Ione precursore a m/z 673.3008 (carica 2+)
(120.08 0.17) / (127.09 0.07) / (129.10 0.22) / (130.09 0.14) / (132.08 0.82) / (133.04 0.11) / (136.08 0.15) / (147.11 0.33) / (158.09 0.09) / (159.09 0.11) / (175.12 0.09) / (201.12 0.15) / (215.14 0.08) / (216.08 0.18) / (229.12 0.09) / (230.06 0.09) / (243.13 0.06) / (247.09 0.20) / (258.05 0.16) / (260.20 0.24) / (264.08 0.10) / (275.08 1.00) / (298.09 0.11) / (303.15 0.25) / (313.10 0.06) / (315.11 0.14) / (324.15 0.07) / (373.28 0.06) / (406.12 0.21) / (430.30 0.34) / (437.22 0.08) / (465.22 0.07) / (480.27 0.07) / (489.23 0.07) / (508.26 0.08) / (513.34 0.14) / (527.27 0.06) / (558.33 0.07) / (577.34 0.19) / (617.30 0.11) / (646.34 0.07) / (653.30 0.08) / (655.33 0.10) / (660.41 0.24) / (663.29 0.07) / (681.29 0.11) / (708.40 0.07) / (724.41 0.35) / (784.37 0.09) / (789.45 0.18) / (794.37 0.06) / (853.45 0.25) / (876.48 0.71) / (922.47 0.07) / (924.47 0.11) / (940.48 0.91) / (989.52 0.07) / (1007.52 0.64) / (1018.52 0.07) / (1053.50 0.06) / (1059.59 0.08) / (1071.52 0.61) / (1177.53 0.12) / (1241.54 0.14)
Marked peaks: 147.11 y1 +K, 260.20 y2 +I, 373.28 y3 +L, 430.30 y4 +G, 577.34 y5 +M[Oxidation], 724.41 y6 +F, 853.45 y7 +E, 940.48 y8 +S, 1071.52 y9 +M, 275.08 b2 +NC[Carbamidomethyl], 406.12 b3 +M, 129.10 y1-H2O, 130.09 y1-NH3, 513.34 y5-CH4SO, 660.41 y6-CH4SO, 789.45 y7-CH4SO, 876.48 y8-CH4SO, 922.47 y8-H2O, 1007.52 y9-CH4SO, 258.05 b2-NH3, 247.09 a2, 465.22 int FM[Oxidation]GL, 120.08 immonium F, 133.04 immonium C(cam)
First choice: NC[Carbamidomethyl]MSEFM[Oxidation]GLIK
Confidence: 99%
Modifications: carbamidomethylation on C2 and oxidation on M7; Chemical formula: C56H92N14O18S3; Precursor mass error: -0.4 ppm; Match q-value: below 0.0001; Source protein: Homogentisate 1,2-dioxygenase (Hgd, O09173); Protein's organism: Mus musculus; Measured neutral mass: 1344.587 Da; Order not fixed by the main ion series: N1-C2

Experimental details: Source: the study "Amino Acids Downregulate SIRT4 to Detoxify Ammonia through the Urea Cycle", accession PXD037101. Source species: Mus musculus. The study asks how amino acids regulate ammonia removal and shows that SIRT4 removes lysine carbamylation from ornithine transcarbamylase (OTC K307) to inactivate it. These two runs are carbamyl-lysine-enriched peptide analyses of mouse liver, used to screen for carbamylated proteins. Conditions of this sample: material: liver; extract: carbamyl-lysine peptide immunoenrichment. The protease used was trypsin. Acquisition: HCD on Orbitrap Fusion Lumos.